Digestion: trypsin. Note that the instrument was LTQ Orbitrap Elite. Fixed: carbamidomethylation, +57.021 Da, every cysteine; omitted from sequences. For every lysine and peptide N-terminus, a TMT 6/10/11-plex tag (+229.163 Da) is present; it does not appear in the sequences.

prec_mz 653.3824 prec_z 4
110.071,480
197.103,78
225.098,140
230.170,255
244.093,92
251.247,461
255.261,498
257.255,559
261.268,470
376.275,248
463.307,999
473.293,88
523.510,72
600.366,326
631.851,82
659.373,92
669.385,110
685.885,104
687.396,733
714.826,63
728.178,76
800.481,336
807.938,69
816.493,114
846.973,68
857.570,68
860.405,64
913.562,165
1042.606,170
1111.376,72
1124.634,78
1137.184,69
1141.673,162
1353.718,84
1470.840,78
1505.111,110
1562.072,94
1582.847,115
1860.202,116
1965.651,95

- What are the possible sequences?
  #1 NKDPINETVVELLSHSK | 0.99

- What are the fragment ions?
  {"463.307": "y2", "687.396": "y4", "110.071": "immonium H", "800.481": "y5", "600.366": "y3", "230.170": "intact tag", "376.275": "y1", "1042.606": "y7", "1141.673": "y8", "225.098": "int. SH", "816.493": "b3", "669.385": "y4-18", "685.885": "b8^2", "244.093": "int. NE", "473.293": "int. KD", "1470.840": "y11", "197.103": "int. SH-28"}

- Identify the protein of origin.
  Myosin heavy chain 6/7 (MGAL_10B051510, A0A8B6GIC2), residues 603 to 619; the same sequence is also encoded elsewhere (other genes: 1).

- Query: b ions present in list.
  b3 and b8.